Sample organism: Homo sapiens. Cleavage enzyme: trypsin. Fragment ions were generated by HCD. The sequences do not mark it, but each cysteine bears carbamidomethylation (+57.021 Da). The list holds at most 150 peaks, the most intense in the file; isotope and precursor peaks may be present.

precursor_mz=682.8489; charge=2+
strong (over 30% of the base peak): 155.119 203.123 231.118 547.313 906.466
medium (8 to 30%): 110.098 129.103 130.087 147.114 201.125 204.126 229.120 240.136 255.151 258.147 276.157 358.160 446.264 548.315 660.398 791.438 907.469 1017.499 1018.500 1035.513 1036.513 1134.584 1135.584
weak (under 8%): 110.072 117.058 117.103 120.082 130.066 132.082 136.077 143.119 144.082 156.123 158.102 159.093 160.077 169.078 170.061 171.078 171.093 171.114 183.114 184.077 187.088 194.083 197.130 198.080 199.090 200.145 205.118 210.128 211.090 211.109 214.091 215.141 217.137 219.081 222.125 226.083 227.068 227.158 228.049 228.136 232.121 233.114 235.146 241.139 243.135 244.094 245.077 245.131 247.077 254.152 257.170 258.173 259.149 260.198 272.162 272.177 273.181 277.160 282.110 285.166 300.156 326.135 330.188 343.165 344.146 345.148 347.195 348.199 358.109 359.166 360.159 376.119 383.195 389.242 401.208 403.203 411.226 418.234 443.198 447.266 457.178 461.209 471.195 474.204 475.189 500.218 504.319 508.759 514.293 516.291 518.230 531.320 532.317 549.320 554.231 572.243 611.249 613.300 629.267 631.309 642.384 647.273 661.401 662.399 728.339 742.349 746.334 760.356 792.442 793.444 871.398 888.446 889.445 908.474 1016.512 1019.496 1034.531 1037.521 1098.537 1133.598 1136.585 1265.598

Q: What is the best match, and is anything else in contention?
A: {"VMVQ(deam)DMLTGIEK": "95%"}

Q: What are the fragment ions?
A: a_2 at 203.123 | b_2 at 231.118 | y_8 at 906.466 | y_5 at 547.313 | y_4 at 446.264 | y_9 at 1035.513 | y_10 at 1134.584 | y_2-H2O at 258.147 | y_7 at 791.438 | y_8 isotope at 907.469 | y_6 at 660.398 | y_2 at 276.157 | y_1-H2O at 129.103 | y_9-H2O at 1017.499 | y_10 isotope at 1135.584 | y_9 isotope at 1036.513 | y_1 at 147.114 | y_5 isotope at 548.315 | y_9-H2O isotope at 1018.500 | y_1-NH3 at 130.087 | int(VQ(deam)-CO) at 201.125 | a_2 isotope at 204.126 | int(VQ(deam)) at 229.120 | y_7 isotope at 792.442 | y_6 isotope at 661.401 | b_2 isotope at 232.121 | int(VQ(deam)D) at 344.146 | int(Q(deam)D) at 245.077 | y_3 at 389.242 | y_8 2nd isotope at 908.474 | y_4 isotope at 447.266 | y_9 2nd isotope at 1037.521 | y_10 2nd isotope at 1136.585 | b_3 at 330.188 | int(TGIE) at 401.208 | int(MVQ(deam)) at 360.159 | y_7 2nd isotope at 793.444 | int(DM) at 247.077 | int(ML) at 245.131 | int(LT) at 215.141 | int(ML-CO) at 217.137 | y_9-H2O 2nd isotope at 1019.496 | int(LTG) at 272.162 | int(DMLT) at 461.209 | int(GI-CO) at 143.119 | int(Q(deam)DM) at 376.119 | int(MVQ(deam)D) at 475.189 | int(DM-CO) at 219.081 | int(MLTG) at 403.203 | int(LTG-H2O) at 254.152 | y_2 isotope at 277.160 | y_6-H2O at 642.384 | y_5 2nd isotope at 549.320 | y_2-H2O isotope at 259.149 | int(IE) at 243.135 | int(GIE) at 300.156 | int(VQ(deam)D) isotope at 345.148 | int(GI) at 171.114 | y_6 2nd isotope at 662.399 | int(LT-H2O) at 197.130